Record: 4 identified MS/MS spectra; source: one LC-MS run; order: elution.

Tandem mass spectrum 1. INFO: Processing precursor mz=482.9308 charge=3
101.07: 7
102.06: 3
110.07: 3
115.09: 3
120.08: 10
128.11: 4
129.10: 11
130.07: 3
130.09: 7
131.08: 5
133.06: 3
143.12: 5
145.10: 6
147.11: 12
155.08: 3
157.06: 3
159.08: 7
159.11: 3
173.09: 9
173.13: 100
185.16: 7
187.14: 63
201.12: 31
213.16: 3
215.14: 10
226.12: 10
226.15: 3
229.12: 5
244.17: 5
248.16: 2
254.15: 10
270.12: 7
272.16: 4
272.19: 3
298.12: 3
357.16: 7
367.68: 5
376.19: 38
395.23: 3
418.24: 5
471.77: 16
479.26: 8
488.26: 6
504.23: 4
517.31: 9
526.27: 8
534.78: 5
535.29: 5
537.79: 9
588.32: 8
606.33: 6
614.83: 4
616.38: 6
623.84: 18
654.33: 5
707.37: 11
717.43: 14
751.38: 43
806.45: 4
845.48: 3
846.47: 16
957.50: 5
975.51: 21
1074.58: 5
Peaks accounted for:
* 147.11 = y1
* 418.24 = y3
* 517.31 = y4
* 616.38 = y5
* 717.43 = y6
* 846.47 = y7
* 975.51 = y8
* 488.26 = y8++
* 1074.58 = y9
* 537.79 = y9++
* 588.32 = y10++
* 623.84 = y11++
* 201.12 = b2
* 272.16 = b3
* 129.10 = y1-H2O
* 130.09 = y1-NH3
* 957.50 = y8-H2O
* 479.26 = y8-H2O++
* 614.83 = y11-H2O++
* 254.15 = b3-H2O
* 173.13 = a2
* 244.17 = a3
* 145.10 = int(AT-CO)
* 155.08 = int(AT-H2O)
* 173.09 = int(AT)
* 229.12 = int(VE)
* 102.06 = imm E
Candidates, best first:
* SLATVEETVVRDK (confidence 0.99)
Mods: none; Mass error: -1.4 ppm
Likely also present: TLPQMFTK [z=2] - b2 215.14, y2 248.16, y3 395.23, y4 526.27, y5 654.33, y6 751.38

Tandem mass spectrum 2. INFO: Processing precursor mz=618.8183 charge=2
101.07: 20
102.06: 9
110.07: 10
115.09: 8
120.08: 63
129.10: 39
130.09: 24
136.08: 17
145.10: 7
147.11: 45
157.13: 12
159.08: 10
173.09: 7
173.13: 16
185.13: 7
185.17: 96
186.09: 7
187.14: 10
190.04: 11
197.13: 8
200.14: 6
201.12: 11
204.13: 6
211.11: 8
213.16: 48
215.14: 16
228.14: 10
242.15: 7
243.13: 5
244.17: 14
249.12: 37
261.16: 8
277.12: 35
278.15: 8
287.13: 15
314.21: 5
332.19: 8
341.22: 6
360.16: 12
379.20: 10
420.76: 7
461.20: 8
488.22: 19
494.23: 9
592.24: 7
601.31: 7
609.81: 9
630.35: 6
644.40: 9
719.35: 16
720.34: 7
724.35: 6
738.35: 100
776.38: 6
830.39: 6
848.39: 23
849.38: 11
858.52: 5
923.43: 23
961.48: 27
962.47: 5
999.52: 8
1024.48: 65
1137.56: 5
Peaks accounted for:
* 147.11 = y1
* 278.15 = y2
* 379.20 = y3
* 494.23 = y4
* 738.35 = y6
* 923.43 = y8
* 1024.48 = y9
* 1137.56 = y10
* 213.16 = b2
* 314.21 = b3
* 129.10 = y1-H2O
* 130.09 = y1-NH3
* 720.34 = y6-H2O
* 848.39 = y7-H2O
* 849.38 = y7-NH3
* 185.17 = a2
* 609.81 = parent-H2O++
* 159.08 = int(TG)
* 186.09 = int(GQ)
* 187.14 = int(LT-CO)
* 197.13 = int(LT-H2O)
* 215.14 = int(LT)
* 287.13 = int(TGQ)
* 360.16 = int(PFD)
* 461.20 = int(PFDT)
* 592.24 = int(PFDTM)
* 101.07 = imm Q
* 120.08 = imm F
Candidates, best first:
* VLTGQPFDTMK (confidence 0.99)
Mods: none; Mass error: +0.0 ppm

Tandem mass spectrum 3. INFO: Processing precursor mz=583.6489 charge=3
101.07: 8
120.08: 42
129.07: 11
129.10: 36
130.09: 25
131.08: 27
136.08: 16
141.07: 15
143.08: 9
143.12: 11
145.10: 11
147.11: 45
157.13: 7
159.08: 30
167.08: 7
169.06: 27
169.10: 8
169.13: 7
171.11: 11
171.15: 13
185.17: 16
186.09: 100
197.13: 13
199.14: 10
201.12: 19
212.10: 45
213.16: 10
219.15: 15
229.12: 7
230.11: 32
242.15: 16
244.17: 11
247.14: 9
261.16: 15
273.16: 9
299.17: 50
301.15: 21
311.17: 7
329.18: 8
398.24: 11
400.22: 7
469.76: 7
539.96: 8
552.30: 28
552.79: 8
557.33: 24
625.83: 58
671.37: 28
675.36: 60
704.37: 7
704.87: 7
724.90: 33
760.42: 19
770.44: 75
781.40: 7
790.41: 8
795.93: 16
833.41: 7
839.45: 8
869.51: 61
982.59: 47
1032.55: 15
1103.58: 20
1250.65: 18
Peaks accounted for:
* 147.11 = y1
* 261.16 = y2
* 131.08 = y2++
* 1032.55 = y9
* 1103.58 = y10
* 1250.65 = y11
* 625.83 = y11++
* 675.36 = y12++
* 724.90 = y13++
* 760.42 = y14++
* 795.93 = y15++
* 839.45 = y16++
* 159.08 = b2
* 230.11 = b3
* 301.15 = b4
* 400.22 = b5
* 129.10 = y1-H2O
* 130.09 = y1-NH3
* 141.07 = b2-H2O
* 212.10 = b3-H2O
* 273.16 = a4
* 143.08 = int(AA)
* 143.12 = int(AV-CO)
* 171.11 = int(AV)
* 171.15 = int(VV-CO)
* 199.14 = int(VV)
* 219.15 = int(VF-CO)
* 242.15 = int(LQ)
* 247.14 = int(VF)
* 329.18 = int(SAAV)
* 101.07 = imm Q
* 120.08 = imm F
Candidates, best first:
* ASAAVVFASTDRALQNK (confidence 0.99)
Mods: none; Mass error: +1.8 ppm

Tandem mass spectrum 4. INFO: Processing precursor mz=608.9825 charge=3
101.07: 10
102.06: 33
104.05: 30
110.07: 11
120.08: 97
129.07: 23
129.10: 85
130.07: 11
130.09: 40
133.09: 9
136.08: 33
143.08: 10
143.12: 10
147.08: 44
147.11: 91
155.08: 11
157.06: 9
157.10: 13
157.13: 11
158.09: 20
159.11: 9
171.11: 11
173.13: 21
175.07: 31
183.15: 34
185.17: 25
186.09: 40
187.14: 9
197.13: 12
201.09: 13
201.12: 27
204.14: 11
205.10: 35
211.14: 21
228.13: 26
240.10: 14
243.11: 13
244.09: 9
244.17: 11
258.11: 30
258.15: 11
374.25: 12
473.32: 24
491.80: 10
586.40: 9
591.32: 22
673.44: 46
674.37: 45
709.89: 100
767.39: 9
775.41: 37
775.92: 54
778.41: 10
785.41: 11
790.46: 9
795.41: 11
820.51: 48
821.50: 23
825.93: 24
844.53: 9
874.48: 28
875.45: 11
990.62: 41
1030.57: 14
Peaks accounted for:
* 147.11 = y1
* 374.25 = y3
* 473.32 = y4
* 586.40 = y5
* 673.44 = y6
* 820.51 = y7
* 990.62 = y9
* 709.89 = y13++
* 775.41 = y14++
* 825.93 = y15++
* 175.07 = b2
* 129.10 = y1-H2O
* 130.09 = y1-NH3
* 157.06 = b2-H2O
* 258.11 = b3-H2O
* 147.08 = a2
* 143.12 = int(GL-CO)
* 158.09 = int(AN-CO)
* 171.11 = int(GL)
* 173.13 = int(SL-CO)
* 186.09 = int(AN)
* 201.12 = int(SL)
* 244.09 = int(NE)
* 102.06 = imm E
* 104.05 = imm M
* 120.08 = imm F
* 775.92 = y14++ isotope
Candidates, best first:
* SSTMANNEGLFSLVARK (confidence 0.99)
Mods: none; Mass error: +3.1 ppm

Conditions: Sample: Homo sapiens. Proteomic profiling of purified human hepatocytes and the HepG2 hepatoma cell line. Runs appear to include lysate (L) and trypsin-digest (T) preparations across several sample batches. The sample: method: Q Exactive, LC-MS/MS. Method used for fragmentation: HCD.